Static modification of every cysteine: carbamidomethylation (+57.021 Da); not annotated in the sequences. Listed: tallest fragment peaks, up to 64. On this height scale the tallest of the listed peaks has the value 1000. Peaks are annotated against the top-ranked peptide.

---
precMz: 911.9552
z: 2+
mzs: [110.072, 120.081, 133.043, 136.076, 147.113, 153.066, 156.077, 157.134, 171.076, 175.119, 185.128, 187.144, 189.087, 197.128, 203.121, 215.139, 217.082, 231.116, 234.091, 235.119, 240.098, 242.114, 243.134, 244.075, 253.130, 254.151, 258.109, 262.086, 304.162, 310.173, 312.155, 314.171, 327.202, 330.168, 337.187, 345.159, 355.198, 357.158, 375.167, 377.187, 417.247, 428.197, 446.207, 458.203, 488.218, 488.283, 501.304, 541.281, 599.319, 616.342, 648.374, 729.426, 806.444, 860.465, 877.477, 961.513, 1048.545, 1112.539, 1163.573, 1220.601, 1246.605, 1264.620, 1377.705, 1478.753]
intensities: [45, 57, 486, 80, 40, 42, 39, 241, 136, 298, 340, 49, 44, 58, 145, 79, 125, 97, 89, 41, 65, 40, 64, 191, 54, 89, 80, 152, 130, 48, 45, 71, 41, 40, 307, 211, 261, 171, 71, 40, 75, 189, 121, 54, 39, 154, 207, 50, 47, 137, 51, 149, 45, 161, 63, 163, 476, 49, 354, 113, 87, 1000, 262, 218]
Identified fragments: 133.04 [C(cam) immonium]; 157.13 [a2]; 171.08 [ST-H2O internal]; 175.12 [y1]; 185.13 [b2]; 187.14 [TI-CO internal]; 189.09 [ST internal]; 197.13 [TI-H2O internal]; 215.14 [TI internal]; 217.08 [TD internal]; 234.09 [CT-CO internal]; 243.13 [IE internal]; 244.08 [CT-H2O internal]; 262.09 [CT internal]; 304.16 [y2]; 312.16 [ITD-H2O internal]; 314.17 [AIE internal]; 330.17 [ITD internal]; 345.16 [b3]; 357.16 [LCT-H2O internal]; 375.17 [LCT internal]; 417.25 [y3]; 428.20 [b4-H2O]; 446.21 [b4]; 488.28 [y4]; 541.28 [b5-H2O]; 599.32 [y5-NH3]; 616.34 [y5]; 729.43 [y6]; 860.47 [y7]; 961.51 [y8]; 1048.55 [y9]; 1163.57 [y10]; 1246.61 [y11-H2O]; 1264.62 [y11]; 1377.71 [y12]; 1478.75 [y13]
Possible identities:
1. ALCTITDSTMLQAIER: confident, 99%
Formula: C75H131N21O27S2; Precursor error: -0.3 ppm; Matched intensity: 75%; Measured neutral mass: 1821.896 Da

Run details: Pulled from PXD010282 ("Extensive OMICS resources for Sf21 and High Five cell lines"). Species in the dataset: Spodoptera frugiperda and Trichoplusia ni. Recorded for this sample: strain: Sf21; material: cells; extract: tryptic peptides, high pH reversed-phase prefractionated; method: MaxQuant Andromeda peak list, HCD FTMS. The proteins were cleaved with trypsin. Fragment peaks have been charge-reduced to 1+ wherever their charge could be determined.